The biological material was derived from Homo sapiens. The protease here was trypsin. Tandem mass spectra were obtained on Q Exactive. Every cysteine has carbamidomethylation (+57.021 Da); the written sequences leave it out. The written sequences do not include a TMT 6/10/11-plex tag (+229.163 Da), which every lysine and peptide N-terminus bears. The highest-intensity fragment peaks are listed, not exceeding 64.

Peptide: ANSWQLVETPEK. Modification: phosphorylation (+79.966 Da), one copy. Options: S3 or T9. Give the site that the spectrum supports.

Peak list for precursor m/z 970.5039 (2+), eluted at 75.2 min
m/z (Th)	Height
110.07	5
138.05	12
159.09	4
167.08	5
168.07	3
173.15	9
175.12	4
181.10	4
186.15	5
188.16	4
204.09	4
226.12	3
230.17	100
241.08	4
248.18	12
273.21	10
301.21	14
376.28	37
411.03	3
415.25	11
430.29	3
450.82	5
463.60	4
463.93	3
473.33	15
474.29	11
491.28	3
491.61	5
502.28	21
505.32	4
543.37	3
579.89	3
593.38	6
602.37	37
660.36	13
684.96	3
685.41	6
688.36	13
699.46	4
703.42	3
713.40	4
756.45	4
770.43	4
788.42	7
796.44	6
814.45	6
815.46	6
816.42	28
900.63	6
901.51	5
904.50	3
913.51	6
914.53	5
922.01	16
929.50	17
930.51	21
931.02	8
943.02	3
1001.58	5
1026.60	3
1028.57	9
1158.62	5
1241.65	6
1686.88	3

T9 fits b3 at 502.28, b5 at 816.42 and b6 at 929.50; the alternative, S3, fails to. The modification resides on T9; written in full, ANSWQLVET(ph)PEK.

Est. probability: 99%
Matched peaks: 159.09 immonium W | 230.17 tag ion | 273.21 a1 | 301.21 b1 | 376.28 y1 | 415.25 b2 | 474.29 a3 | 502.28 b3 | 505.32 y2 | 602.37 y3 | 660.36 a4 | 685.41 y4-H3PO4 | 688.36 b4 | 788.42 a5 | 814.45 y5-H3PO4 | 815.46 y5-H3PO4 13C | 816.42 b5 | 901.51 a6 | 929.50 b6 | 1026.60 y7-H3PO4 | 1028.57 b7